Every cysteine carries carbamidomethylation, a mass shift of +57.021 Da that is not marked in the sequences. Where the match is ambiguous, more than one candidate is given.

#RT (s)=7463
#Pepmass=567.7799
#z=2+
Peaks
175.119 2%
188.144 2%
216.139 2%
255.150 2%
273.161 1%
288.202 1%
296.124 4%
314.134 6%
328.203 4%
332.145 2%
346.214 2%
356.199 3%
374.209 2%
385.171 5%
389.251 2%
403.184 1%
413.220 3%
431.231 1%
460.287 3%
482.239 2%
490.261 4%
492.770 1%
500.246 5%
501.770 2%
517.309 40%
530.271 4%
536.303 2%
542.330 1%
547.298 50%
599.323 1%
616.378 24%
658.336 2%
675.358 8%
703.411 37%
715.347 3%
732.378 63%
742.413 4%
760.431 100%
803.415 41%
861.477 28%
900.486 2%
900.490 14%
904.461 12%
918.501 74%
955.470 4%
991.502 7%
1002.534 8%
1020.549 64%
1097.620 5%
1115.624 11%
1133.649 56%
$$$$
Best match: (+42.01)-TSTAGQPQFR (prob. 0.99)
Chemical formula: C48H75N15O17
Mass error: -1.1 ppm
Intensity explained: 28%
Precursor neutral mass: 1133.545 Da
Order not shown by the fragments: P7-F9
Ion assignments: y1 at 175.119, b3-H2O at 314.134, b3 at 332.145, b4-H2O at 385.171, b4 at 403.184, y4-NH3 at 530.271, y4 at 547.298, y5-NH3 at 658.336, y5 at 675.358, y6-NH3 at 715.347, y6 at 732.378, y7 at 803.415, y8 at 904.461, y9 at 991.502

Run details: Species sampled: Physcomitrium patens. Protease used: trypsin. Note that the instrument was LTQ Orbitrap Velos.